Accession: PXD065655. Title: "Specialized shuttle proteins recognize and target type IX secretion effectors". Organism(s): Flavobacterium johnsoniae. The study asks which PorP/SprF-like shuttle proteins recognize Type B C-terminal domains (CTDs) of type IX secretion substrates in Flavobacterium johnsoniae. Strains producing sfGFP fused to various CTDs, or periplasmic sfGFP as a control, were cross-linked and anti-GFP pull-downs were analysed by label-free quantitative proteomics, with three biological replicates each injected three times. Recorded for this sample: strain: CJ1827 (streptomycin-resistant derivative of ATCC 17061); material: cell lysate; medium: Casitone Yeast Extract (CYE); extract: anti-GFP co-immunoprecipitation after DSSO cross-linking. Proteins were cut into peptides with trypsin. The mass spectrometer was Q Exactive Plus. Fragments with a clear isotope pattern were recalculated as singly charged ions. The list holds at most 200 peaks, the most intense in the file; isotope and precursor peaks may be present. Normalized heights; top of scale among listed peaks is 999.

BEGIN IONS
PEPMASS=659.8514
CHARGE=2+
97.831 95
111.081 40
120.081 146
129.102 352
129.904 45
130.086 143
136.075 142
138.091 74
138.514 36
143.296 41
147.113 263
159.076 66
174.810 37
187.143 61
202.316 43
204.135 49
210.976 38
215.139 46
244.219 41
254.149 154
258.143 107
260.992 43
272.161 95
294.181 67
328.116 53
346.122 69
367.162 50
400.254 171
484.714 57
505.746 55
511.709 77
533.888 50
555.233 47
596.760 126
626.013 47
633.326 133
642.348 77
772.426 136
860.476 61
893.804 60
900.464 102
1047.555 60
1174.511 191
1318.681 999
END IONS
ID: ASLFQDEKPVGK, confident
Modifications: none; Error: -3.5 ppm; Share of listed intensity explained: 36%; Source protein: beta-N-acetylhexosaminidase (Fjoh_2039, A5FIA4); Location: 602-613; Organism: Flavobacterium johnsoniae; Order not shown by the fragments: A1-S2, D6-K8, P9-V10
Ion assignments: 120.081 -> imm F | 129.102 -> y(1)-H2O | 130.086 -> y(1)-NH3 | 147.113 -> y(1) | 159.076 -> b(2) | 204.135 -> y(2) | 254.149 -> b(3)-H2O | 272.161 -> b(3) | 400.254 -> y(4) | 772.426 -> y(7) | 900.464 -> y(8) | 1047.555 -> y(9)